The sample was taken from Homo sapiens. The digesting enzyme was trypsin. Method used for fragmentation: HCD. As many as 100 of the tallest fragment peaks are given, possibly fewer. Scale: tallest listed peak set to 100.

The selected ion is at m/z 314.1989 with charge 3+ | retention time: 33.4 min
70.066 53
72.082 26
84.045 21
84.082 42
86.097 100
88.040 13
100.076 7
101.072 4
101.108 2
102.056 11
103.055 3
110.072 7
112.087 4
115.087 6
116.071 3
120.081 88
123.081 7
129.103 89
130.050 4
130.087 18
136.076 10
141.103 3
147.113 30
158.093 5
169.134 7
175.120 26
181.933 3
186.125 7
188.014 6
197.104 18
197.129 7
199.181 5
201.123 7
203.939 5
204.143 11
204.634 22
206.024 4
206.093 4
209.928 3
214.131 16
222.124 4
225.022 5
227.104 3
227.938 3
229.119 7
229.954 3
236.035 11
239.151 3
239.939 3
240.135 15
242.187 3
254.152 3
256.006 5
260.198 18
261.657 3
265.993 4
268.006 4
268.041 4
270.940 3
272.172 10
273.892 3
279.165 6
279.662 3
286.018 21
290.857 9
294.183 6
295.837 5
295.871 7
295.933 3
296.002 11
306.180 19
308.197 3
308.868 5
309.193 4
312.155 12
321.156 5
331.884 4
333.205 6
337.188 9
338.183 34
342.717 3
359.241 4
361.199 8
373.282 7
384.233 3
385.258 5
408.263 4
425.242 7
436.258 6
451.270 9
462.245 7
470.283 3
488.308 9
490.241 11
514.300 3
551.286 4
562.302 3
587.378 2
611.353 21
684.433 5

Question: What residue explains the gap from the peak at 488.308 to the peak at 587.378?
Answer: The residue matching the gap of 99.070 is valine (V), residue mass 99.068.

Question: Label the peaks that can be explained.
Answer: 147.113 -> y1+, 260.198 -> y2+, 373.282 -> y3+, 488.308 -> y4+, 587.378 -> y5+, 684.433 -> y6+, 342.717 -> y6++, 129.103 -> y1-H2O+, 130.087 -> y1-NH3+, 242.187 -> y2-H2O+, 239.151 -> b2-H2O+, 240.135 -> b2-NH3+, 337.188 -> b3-NH3+, 436.258 -> b4-NH3+, 551.286 -> b5-NH3+, 101.072 -> a1+, 308.197 -> p-H2O+++, 312.155 -> int. PVD, 425.242 -> int. PVDL, 70.066 -> immonium P, 72.082 -> immonium V, 84.045 -> immonium Q-NH3, 84.082 -> immonium K-NH3, 86.097 -> immonium L/I, 88.040 -> immonium D, 101.108 -> immonium K

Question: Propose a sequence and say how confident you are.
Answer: QKPVDLLK
How sure: near certain, 99%